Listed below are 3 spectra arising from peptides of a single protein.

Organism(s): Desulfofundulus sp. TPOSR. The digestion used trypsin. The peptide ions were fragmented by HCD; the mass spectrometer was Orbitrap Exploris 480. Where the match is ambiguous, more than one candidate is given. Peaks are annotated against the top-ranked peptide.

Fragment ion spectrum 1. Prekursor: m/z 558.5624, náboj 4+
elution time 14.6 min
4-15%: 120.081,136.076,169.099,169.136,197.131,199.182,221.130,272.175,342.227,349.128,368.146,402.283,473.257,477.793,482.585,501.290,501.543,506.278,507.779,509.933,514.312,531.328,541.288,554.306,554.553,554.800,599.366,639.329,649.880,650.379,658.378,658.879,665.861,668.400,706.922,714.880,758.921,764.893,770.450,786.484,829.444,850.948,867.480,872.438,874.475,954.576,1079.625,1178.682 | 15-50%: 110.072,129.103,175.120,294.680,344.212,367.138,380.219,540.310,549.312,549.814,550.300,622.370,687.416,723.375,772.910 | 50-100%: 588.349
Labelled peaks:
- 175.12: y1
- 402.28: y3
- 531.33: y4
- 588.35: y5
- 294.68: y5²⁺
- 687.42: y6
- 344.21: y6²⁺
- 786.48: y7
- 954.58: y9
- 477.79: y9²⁺
- 649.88: y12²⁺
- 622.37: y17³⁺
- 501.29: y18⁴⁺
- 367.14: b3
- 639.33: b11²⁺
- 723.38: b13²⁺
- 482.59: b13³⁺
- 772.91: b14²⁺
- 850.95: b16²⁺
- 349.13: b3-H2O
- 554.31: precursor-NH3⁴⁺
- 169.10: int PA
- 169.14: int PV-CO
- 197.13: int PV
- 668.40: int PVEKLT
- 110.07: imm H
- 501.54: y18⁴⁺ iso1
- 554.55: precursor-NH3⁴⁺ iso1
- 554.80: precursor-NH3⁴⁺ iso2
- 650.38: y12²⁺ iso1
Best hit: DNHPVEKLTKDPAVVGEVKR [very high, 99%]

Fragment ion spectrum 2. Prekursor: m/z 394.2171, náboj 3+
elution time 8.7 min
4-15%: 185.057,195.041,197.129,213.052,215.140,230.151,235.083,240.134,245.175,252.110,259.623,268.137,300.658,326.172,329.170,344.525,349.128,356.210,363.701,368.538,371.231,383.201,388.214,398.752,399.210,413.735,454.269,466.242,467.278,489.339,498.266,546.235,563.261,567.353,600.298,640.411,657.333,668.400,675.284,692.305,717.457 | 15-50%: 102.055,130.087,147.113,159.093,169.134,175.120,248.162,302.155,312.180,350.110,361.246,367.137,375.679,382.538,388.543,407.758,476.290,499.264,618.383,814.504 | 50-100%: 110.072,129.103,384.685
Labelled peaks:
- 147.11: y1
- 248.16: y2
- 361.25: y3
- 489.34: y4
- 245.18: y4²⁺
- 618.38: y5
- 717.46: y6
- 814.50: y7
- 407.76: y7²⁺
- 476.29: y8²⁺
- 367.14: b3
- 563.26: b5
- 692.31: b6
- 129.10: y1-H2O
- 130.09: y1-NH3
- 230.15: y2-H2O
- 398.75: y7-H2O²⁺
- 467.28: y8-H2O²⁺
- 213.05: b2-NH3
- 349.13: b3-H2O
- 350.11: b3-NH3
- 546.24: b5-NH3
- 675.28: b6-NH3
- 388.21: precursor-H2O³⁺
- 388.54: precursor-NH3³⁺
- 169.13: int PV-CO
- 197.13: int PV
- 215.14: int LT
- 252.11: int NH
- 326.17: int PVE
- 371.23: int EKL
- 454.27: int PVEK
- 567.35: int PVEKL
- 668.40: int PVEKLT
- 102.06: imm E
- 110.07: imm H
Best hit: DNHPVEKLTK [very high, 99%]

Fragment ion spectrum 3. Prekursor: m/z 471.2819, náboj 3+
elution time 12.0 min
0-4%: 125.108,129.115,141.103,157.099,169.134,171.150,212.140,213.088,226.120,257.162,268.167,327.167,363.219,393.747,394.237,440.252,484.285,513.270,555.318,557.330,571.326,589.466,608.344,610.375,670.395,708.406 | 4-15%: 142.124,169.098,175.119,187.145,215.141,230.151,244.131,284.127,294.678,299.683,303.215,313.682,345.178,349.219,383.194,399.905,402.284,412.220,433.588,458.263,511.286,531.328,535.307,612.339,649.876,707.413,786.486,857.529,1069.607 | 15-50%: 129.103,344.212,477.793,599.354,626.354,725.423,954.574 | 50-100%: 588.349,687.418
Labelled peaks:
- 175.12: y1
- 303.22: y2
- 402.28: y3
- 531.33: y4
- 588.35: y5
- 294.68: y5²⁺
- 687.42: y6
- 344.21: y6²⁺
- 786.49: y7
- 393.75: y7²⁺
- 857.53: y8
- 954.57: y9
- 477.79: y9²⁺
- 1069.61: y10
- 535.31: y10²⁺
- 599.35: y11²⁺
- 399.91: y11³⁺
- 649.88: y12²⁺
- 433.59: y12³⁺
- 215.14: b2
- 458.26: b4
- 555.32: b5
- 626.35: b6
- 313.68: b6²⁺
- 725.42: b7
- 363.22: b7²⁺
- 257.16: y4-H2O²⁺
- 571.33: y5-NH3
- 670.40: y6-NH3
- 440.25: b4-H2O
- 608.34: b6-H2O
- 707.41: b7-H2O
- 187.15: a2
- 129.10: int VG-CO
- 141.10: int PA-CO
- 157.10: int VG
- 169.10: int PA
- 212.14: int TK-H2O
- 213.09: int DP
- 230.15: int TK
- 244.13: int KD
- 268.17: int PAV
- 284.13: int DPA
- 327.17: int TKD-H2O
- 345.18: int TKD
- 383.19: int DPAV
- 412.22: int KDPA
- 129.12: imm R
Best hit: LTKDPAVVGEVKR [very high, 99%]

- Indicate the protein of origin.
  NADH-quinone oxidoreductase subunit B (nuoB, A0A1M6KVK7, Desulfofundulus thermosubterraneus).

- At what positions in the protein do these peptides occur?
  DNHPVEKLTK (6-15), DNHPVEKLTKDPAVVGEVKR (6-25), LTKDPAVVGEVKR (13-25).

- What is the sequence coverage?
  Coverage = 20/179 residues = 11%.